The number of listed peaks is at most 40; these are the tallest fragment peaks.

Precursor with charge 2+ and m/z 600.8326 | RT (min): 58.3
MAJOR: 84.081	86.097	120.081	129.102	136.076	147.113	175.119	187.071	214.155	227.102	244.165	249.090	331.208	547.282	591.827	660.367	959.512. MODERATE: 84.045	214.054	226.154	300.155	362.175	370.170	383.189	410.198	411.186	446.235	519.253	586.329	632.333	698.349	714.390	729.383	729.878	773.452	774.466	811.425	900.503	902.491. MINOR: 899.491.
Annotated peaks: y1 = 175.119, y3 = 331.208, y4 = 446.235, y5 = 547.282, y6 = 660.367, y7 = 773.452, y8 = 902.491, y9 = 959.512, b4-NH3 = 411.186, a2 = 214.155, prec-H2O++ = 591.827, internal GE = 187.071, internal LGE = 300.155, Imm-E-H2O = 84.045, Imm-L/I = 86.097
Best candidate: QLGELLTDGVR, 99%
Molecular formula: C51H89N15O18
Bond coverage: 8 of 10
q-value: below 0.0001
Protein match: Interferon regulatory factor 2-binding protein 1 (Irf2bp1, Q8R3Y8)
Location: 329-339
Protein's organism: Mus musculus
Neutral mass: 1199.651 Da
Order taken from the database: Q1-L2, G9-V10

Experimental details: Sample origin: Mus musculus. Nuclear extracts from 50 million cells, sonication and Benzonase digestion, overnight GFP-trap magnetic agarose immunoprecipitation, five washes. Conditions of this sample: material: nuclear extract; extract: GFP-trap immunoprecipitate. Enzymatic digestion was performed using trypsin. The instrument was Q Exactive HF-X, and the fragmentation method was HCD.